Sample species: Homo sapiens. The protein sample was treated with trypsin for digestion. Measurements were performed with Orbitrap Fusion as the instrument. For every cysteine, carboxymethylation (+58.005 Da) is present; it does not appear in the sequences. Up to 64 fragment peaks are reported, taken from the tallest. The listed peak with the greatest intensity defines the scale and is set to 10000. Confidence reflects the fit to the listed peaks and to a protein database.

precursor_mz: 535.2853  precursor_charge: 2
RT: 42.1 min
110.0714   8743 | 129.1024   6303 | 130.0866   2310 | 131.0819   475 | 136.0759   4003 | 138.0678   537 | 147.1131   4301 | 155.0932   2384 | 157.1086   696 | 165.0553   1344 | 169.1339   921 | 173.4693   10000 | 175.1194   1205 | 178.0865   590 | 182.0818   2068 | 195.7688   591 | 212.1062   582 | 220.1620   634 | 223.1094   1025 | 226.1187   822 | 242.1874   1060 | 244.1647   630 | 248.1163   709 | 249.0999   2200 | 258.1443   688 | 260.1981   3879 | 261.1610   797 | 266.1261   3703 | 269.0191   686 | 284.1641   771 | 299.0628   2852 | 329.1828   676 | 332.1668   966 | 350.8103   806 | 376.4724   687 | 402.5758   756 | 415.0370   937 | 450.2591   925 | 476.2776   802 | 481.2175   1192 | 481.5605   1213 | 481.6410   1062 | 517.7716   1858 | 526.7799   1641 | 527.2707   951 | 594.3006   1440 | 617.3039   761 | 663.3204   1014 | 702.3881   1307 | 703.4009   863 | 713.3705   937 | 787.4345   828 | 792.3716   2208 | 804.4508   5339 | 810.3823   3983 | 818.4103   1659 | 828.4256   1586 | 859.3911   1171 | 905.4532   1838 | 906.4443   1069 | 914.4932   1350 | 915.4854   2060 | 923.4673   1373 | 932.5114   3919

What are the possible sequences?
HQTNISELK
Match confidence: high, 99%

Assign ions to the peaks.
110.0714,imm. H
129.1024,y1-H2O
130.0866,y1-NH3
147.1131,y1
242.1874,y2-H2O
248.1163,b2-H2O
249.0999,b2-NH3
260.1981,y2
266.1261,b2
329.1828,int(TNI)
332.1668,b6-H2O 2+
476.2776,y4
481.2175,b4
526.7799,precursor-NH3 2+
594.3006,b5
663.3204,b6-H2O
703.4009,y6
787.4345,y7-NH3
792.3716,b7-H2O
804.4508,y7
810.3823,b7
905.4532,b8-H2O
906.4443,b8-NH3
914.4932,y8-H2O
915.4854,y8-NH3
923.4673,b8
932.5114,y8

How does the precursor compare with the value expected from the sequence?
By calculation the m/z is 535.2855, which means an error of -0.3 ppm.